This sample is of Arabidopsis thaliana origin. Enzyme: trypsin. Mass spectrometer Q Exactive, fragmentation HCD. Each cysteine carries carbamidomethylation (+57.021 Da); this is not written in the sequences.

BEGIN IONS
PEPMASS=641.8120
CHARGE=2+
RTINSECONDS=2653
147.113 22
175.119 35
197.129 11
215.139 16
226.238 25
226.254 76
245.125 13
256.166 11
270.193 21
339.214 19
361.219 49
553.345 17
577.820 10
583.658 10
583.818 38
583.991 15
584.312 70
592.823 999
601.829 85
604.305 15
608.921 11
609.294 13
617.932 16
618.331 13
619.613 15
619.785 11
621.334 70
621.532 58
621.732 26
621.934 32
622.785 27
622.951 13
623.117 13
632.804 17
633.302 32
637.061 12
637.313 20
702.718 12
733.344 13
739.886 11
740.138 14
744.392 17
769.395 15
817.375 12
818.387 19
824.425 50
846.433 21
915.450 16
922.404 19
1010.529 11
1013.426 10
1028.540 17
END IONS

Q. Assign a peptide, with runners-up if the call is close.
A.
#1 RLS(+79.97)LEQDVSR, 99%

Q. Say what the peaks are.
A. prec-H3PO4²⁺ 592.823 | b7-H3PO4 824.425 | y3 361.219 | y1 175.119 | prec-NH3²⁺ 633.302 | b2 270.193 | y7 846.433 | b7 922.404 | b3-H3PO4 339.214 | y9-H3PO4 1028.540 | prec-H2O²⁺ 632.804 | y8-H3PO4 915.450 | y5 604.305 | y6 733.344 | y2-NH3 245.125 | b9-H3PO4 1010.529 | y8 1013.426

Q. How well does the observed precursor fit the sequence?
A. Taking 641.8112 as the calculated m/z, the error equals +1.3 ppm.

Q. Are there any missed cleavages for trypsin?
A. The count is 1, after R1.

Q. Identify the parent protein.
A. Rho GTPase-activating protein 7 (ROPGAP7, Q8RWQ4), residues 614 to 623 (shared; other genes: 5).